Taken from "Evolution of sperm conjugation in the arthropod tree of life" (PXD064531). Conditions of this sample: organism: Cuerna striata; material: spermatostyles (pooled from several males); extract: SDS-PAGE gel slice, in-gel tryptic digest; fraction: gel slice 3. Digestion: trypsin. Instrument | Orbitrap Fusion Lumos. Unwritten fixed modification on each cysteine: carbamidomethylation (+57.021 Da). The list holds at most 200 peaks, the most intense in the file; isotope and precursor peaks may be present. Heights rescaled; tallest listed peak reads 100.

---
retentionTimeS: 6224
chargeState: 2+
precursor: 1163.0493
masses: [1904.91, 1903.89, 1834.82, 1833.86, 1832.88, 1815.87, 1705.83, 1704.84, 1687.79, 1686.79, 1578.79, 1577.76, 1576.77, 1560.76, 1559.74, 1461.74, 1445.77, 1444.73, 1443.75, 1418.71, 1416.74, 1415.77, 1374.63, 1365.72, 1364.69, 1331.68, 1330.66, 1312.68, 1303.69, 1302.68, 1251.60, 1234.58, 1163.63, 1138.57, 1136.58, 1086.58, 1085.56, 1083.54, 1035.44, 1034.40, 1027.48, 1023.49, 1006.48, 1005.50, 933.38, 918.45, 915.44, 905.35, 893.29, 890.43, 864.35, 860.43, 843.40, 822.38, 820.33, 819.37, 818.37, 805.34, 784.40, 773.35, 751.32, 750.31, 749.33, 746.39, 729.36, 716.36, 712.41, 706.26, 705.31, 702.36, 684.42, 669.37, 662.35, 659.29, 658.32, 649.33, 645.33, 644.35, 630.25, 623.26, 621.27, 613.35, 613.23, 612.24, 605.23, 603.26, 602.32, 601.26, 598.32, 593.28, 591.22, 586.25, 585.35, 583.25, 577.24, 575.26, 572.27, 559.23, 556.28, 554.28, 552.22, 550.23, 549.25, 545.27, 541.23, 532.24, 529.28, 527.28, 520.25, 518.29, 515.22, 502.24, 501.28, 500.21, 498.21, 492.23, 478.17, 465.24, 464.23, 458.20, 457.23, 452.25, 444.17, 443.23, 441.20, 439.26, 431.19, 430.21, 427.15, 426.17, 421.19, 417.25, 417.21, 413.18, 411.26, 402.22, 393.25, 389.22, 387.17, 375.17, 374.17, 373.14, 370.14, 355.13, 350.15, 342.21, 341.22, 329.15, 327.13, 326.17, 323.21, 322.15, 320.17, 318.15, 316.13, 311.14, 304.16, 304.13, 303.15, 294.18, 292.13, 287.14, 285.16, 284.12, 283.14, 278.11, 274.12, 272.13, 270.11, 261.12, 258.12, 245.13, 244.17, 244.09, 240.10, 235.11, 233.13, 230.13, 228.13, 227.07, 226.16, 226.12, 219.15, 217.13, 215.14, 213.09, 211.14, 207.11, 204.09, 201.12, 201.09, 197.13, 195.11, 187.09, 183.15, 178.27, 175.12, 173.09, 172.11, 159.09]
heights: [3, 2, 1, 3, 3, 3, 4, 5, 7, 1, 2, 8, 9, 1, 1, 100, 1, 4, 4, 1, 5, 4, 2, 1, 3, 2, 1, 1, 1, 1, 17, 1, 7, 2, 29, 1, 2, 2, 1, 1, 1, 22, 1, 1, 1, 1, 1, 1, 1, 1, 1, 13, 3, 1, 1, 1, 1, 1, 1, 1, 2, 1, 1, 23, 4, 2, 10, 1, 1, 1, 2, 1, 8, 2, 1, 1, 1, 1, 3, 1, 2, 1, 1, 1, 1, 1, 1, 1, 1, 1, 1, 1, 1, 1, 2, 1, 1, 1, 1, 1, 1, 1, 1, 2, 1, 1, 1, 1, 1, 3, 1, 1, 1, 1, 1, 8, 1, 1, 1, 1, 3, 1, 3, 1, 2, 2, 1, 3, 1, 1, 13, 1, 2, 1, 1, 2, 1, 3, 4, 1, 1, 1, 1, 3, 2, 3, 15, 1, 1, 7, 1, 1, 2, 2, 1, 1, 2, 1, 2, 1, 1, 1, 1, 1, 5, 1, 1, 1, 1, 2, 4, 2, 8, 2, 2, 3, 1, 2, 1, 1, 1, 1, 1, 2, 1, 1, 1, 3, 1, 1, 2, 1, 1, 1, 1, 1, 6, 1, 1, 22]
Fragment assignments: [(175.12, "y1 +R"), (304.16, "y2 +E"), (518.29, "y4 +TI"), (649.33, "y5 +M"), (746.39, "y6 +P"), (860.43, "y7 +N"), (1023.49, "y8 +Y"), (1136.58, "y9 +I"), (1251.60, "y10 +D"), (1364.69, "y11 +I"), (1461.74, "y12 +P"), (1576.77, "y13 +D"), (1704.84, "y14 +Q"), (1904.91, "y16 +AE"), (235.11, "b2 +AY"), (421.19, "b3 +W"), (492.23, "b4 +A"), (621.27, "b5 +E"), (749.33, "b6 +Q"), (864.35, "b7 +D"), (287.14, "y2-17"), (729.36, "y6-17"), (843.40, "y7-17"), (1006.48, "y8-17"), (1234.58, "y10-17"), (1559.74, "y13-17"), (1687.79, "y14-17"), (1815.87, "y15-18"), (603.26, "b5-18"), (207.11, "a2"), (464.23, "a4"), (173.09, "int. AE-28"), (183.15, "int. PI-28"), (197.13, "int. TI-18"), (201.09, "int. AE"), (211.14, "int. PI"), (213.09, "int. DP"), (215.14, "int. TI"), (230.13, "int. WA-28"), (244.09, "int. QD"), (258.12, "int. WA"), (278.11, "int. YN"), (322.15, "int. YW-28"), (326.17, "int. DPI"), (350.15, "int. YW"), (355.13, "int. EQD-18"), (373.14, "int. EQD"), (387.17, "int. WAE"), (439.26, "int. PIDI"), (441.20, "int. DPID"), (443.23, "int. PMTI"), (444.17, "int. AEQD"), (550.23, "int. YWAE"), (572.27, "int. PMTIE"), (602.32, "int. PIDIY"), (716.36, "int. PIDIYN"), (159.09, "immonium W"), (1577.76, "y13 M+1"), (1705.83, "y14 M+1")]
Suggested sequence: AYWAEQDPIDIYNPMTIER, 99%
Elemental formula: C105H153N25O33S | Precursor error: +2.5 ppm | Bond coverage: 16 of 18 | Neutral mass: 2324.084 Da